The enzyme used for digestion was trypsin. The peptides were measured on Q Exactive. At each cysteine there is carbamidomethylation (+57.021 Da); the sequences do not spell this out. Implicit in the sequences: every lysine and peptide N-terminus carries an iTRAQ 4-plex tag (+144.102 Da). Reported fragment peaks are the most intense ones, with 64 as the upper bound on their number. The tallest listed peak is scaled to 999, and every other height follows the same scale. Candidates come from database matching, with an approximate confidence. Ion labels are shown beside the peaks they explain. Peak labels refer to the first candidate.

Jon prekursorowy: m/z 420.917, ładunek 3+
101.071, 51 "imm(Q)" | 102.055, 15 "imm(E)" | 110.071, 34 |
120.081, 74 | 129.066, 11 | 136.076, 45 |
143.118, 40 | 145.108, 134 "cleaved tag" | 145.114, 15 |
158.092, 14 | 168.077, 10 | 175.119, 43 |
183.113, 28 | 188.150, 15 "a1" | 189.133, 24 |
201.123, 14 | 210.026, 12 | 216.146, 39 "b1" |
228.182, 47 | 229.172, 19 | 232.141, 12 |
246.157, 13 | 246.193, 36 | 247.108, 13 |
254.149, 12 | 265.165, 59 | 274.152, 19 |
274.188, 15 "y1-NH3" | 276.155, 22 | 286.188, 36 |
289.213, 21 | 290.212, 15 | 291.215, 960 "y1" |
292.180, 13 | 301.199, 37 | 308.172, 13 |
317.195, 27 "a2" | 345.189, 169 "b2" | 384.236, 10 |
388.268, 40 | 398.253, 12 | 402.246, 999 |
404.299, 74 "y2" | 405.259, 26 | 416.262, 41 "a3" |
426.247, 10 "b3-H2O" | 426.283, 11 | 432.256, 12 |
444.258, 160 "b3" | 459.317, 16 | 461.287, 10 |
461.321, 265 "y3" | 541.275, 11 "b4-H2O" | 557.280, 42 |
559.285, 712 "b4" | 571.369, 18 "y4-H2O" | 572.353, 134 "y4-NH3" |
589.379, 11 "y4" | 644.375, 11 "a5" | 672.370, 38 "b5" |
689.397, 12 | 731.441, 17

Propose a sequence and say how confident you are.
1. AEVDLQGIK [99%]